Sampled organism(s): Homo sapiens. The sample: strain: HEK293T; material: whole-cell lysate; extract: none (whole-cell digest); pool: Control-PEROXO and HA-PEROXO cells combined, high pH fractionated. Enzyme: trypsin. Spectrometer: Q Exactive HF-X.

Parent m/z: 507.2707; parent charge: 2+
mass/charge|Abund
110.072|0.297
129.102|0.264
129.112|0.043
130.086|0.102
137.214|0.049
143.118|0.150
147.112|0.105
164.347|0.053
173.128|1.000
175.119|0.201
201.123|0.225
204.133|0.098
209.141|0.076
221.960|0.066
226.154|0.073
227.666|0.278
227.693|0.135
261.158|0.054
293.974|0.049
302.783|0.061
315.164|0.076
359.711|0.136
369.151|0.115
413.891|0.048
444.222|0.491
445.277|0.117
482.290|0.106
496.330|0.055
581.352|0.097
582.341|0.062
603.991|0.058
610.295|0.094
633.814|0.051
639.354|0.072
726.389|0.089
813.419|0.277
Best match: SLSSGHLQGK
Confidence in the match: 99%
Other possibilities: -
Formula: C42H72N14O15
Monoisotopic mass: 1012.5302 Da
Precursor error: -3.3 ppm
Backbone bonds with an ion: 7 of 9
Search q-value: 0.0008
From protein: Centrosomal protein of 41 kDa (CEP41, Q9BYV8)
Location: 361-370
Measured neutral mass: 1012.527 Da
Residues the ladder does not order: S1-L2, L7-Q8
What each peak is: [(147.112, "y1"), (204.133, "y2"), (445.277, "y4"), (582.341, "y5"), (639.354, "y6"), (726.389, "y7"), (813.419, "y8"), (201.123, "b2"), (129.102, "y1-H2O"), (130.086, "y1-NH3"), (315.164, "y3-NH3"), (173.128, "a2"), (369.151, "int. SSGH"), (110.072, "imm(H)")]